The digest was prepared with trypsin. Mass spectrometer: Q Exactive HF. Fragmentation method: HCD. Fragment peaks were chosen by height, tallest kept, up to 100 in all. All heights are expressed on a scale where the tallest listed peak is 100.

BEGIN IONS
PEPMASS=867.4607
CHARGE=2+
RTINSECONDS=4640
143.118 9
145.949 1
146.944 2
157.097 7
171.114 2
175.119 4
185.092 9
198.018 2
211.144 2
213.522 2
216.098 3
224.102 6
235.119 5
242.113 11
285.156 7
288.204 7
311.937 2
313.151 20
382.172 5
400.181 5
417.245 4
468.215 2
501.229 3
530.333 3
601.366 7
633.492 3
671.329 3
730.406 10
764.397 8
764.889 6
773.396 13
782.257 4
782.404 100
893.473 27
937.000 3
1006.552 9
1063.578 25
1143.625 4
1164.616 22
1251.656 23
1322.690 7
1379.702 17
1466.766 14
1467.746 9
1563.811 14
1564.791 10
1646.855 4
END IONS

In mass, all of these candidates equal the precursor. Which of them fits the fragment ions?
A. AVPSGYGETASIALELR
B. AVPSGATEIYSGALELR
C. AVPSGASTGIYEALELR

Option C.

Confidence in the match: near certain, 99%
Peak annotations: y15^2 at 782.404, y7 at 893.473, y9 at 1063.578, y11 at 1251.656, y10 at 1164.616, internal PSGA at 313.151, y13 at 1379.702, y14 at 1466.766, y15 at 1563.811, y15-H2O^2 at 773.396, internal PSG at 242.113, y6 at 730.406, a2 at 143.118, y8 at 1006.552, internal PS at 185.092, y2 at 288.204, y5 at 601.366, y12 at 1322.690, internal PS-CO at 157.097, internal PSG-H2O at 224.102, internal PSGAS at 400.181, y1 at 175.119, y3 at 417.245, y4 at 530.333, internal SGA at 216.098, b8 at 671.329, internal PSGAST at 501.229, b2 at 171.114